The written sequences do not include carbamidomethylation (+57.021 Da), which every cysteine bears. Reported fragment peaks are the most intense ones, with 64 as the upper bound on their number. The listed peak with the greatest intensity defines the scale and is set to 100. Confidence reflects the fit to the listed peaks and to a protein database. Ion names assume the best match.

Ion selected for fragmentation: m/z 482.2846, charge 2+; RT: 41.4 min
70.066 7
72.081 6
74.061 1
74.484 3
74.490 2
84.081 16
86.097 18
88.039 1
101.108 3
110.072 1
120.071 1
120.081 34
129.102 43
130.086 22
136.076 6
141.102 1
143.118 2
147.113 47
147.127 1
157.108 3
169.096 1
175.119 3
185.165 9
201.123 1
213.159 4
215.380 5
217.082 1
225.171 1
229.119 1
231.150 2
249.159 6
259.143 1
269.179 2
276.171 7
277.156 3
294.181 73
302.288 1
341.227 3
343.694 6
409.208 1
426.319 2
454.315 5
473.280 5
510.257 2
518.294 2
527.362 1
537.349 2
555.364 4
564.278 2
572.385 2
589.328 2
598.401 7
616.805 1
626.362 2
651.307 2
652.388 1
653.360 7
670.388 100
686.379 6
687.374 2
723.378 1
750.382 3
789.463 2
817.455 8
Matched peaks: imm T at 74.061, imm K-NH3 at 84.081, imm L/I at 86.097, imm D at 88.039, imm K at 101.108, imm F at 120.081, y1-H2O at 129.102, y1-NH3 at 130.086, y1 at 147.113, internal TD at 217.082, b5-H2O^2 at 269.179, y2-H2O at 276.171, y2-NH3 at 277.156, y2 at 294.181, b3 at 341.227, y3 at 409.208, a4 at 426.319, b4 at 454.315, prec-H2O^2 at 473.280, y4 at 510.257, b5-H2O at 537.349, b5 at 555.364, b6-NH3 at 653.360, b6 at 670.388, a7 at 789.463, b7 at 817.455
Candidates, best first:
1. RLALTDFK [0.99]
PTMs: none | Chemical formula: C44H74N12O12 | Mass error: -0.3 ppm | Protein match: Large ribosomal subunit protein eL14 domain-containing protein (Esi_0118_0023, D7FI71) | Residues: 54-61 | Order taken from the database: R1-A3

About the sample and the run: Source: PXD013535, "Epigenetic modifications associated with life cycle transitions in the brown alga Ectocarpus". The sample comes from Ectocarpus siliculosus. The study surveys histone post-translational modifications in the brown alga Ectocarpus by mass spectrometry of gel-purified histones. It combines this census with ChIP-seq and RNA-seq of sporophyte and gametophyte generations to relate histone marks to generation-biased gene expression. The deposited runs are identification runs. Sample details: strain: Ec32; material: histones from isolated nuclei; extract: acid-extracted histones, SDS-PAGE gel band, protease digest. Protease used: trypsin. Setup: Q Exactive HF-X, HCD.